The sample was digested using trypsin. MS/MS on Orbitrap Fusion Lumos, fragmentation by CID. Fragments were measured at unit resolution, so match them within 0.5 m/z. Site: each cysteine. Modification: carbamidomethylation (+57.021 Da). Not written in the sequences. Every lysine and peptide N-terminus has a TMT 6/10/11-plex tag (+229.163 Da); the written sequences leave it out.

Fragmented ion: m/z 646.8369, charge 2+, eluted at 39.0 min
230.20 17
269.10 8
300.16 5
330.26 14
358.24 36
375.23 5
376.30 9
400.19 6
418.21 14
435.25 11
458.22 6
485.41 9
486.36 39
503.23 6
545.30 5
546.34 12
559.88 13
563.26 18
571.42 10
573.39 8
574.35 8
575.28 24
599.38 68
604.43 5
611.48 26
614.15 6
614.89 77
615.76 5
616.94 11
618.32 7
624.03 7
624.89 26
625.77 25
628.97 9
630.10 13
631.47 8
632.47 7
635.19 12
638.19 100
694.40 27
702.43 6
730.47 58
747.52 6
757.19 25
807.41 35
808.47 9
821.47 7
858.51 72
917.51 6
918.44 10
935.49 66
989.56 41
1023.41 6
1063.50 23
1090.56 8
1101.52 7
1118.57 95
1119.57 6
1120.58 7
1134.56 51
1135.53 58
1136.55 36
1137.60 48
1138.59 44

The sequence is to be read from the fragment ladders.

The precursor, m/z 646.8369 with charge state 2+, has neutral mass 1291.659 Da.

In the y series, reading runs from the C-terminus and begins at water plus a proton (19.018):
y ion 435.25: +416.23 = unidentified residues
y ion 563.26: +128.01 = Q
y ion 694.40: +131.14 = M
y ion 807.41: +113.01 = L/I
y ion 935.49: +128.08 = Q
From the last y ion to the whole peptide (MH+): 357.18 = Q with the terminal +229.16

b ions in order from the N-terminus, measured from a proton (1.007):
b1 358.24: +357.23 = Q with the terminal +229.16
b2 486.36: +128.12 = Q
b3 599.38: +113.02 = L/I
b4 730.47: +131.09 = M
b5 858.51: +128.04 = Q
b6 989.56: +131.05 = M
b7 1118.57: +129.01 = E
Gap between the last b ion and the whole peptide (MH+, less water): 156.09 = R

The match is QQLMQMER (calculated mass 1291.658 Da). These steps cannot tell L from I.

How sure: high
Fragment annotation: {"p-18^2+": 638.19, "b7": 1118.57, "b5": 858.51, "b3": 599.38, "y7": 935.49, "b4": 730.47, "b6": 989.56, "b2": 486.36, "b1": 358.24, "y6": 807.41, "y5": 694.40, "y4": 563.26, "a1": 330.26, "y3-17": 418.21, "y4-17": 546.34, "y3": 435.25, "y7-17": 918.44, "a3": 571.42, "y6 isotope": 808.47, "a7": 1090.56, "b7-17": 1101.52, "b7 isotope": 1119.57, "a4": 702.43, "y7-18": 917.51, "a2": 458.22, "y4-18": 545.30}